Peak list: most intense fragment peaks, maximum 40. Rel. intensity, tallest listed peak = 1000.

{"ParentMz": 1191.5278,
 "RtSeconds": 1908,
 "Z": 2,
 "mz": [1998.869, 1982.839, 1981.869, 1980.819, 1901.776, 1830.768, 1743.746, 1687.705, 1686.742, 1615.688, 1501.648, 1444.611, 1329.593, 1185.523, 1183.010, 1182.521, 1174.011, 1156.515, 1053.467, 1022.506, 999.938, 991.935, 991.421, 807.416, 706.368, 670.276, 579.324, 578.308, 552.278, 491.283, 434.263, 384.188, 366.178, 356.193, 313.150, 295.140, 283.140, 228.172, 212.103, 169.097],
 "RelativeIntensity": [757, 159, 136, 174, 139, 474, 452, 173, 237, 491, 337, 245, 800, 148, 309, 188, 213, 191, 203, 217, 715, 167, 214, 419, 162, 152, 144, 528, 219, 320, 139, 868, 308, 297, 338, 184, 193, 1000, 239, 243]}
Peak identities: 169.097 = b2, 212.103 = PN internal, 228.172 = y2-18, 283.140 = b3, 295.140 = PNT-18 internal, 313.150 = PNT internal, 356.193 = a4, 366.178 = b4-18, 384.188 = b4, 434.263 = y4, 491.283 = y5, 552.278 = b6, 578.308 = y6, 706.368 = y7, 807.416 = y8, 991.421 = y21-17(2+), 999.938 = y21(2+), 1022.506 = y10, 1053.467 = b12, 1182.521 = parent-18(2+), 1183.010 = parent-17(2+), 1185.523 = y11, 1329.593 = y13, 1444.611 = y14, 1501.648 = y15, 1615.688 = y16, 1686.742 = y17, 1743.746 = y18, 1830.768 = y19, 1980.819 = y21-18, 1981.869 = y21-17, 1998.869 = y21
Sequences that fit:
1) APNTPASGANGDGSM(diox)SQTQSGSTVK (confidence 0.90)
Modified residues: dioxidation on M15 | Molecular formula: C92H152N30O42S | Monoisotopic mass: 2381.0401 Da | Precursor error: +0.4 ppm | Share of listed intensity explained: 90% | Bonds covered: 17 of 24 | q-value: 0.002 | Source protein: Protease 1 (P15636) | Organism: Achromobacter lyticus | Observed mass: 2381.041 Da | Residues the ladder does not order: A1-P2, P5-A6, G13-S14, S16-Q17, S22-K25

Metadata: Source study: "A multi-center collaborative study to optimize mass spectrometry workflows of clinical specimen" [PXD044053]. Origin (species): Homo sapiens. enzyme=trypsin. The experiment used HCD for fragmentation.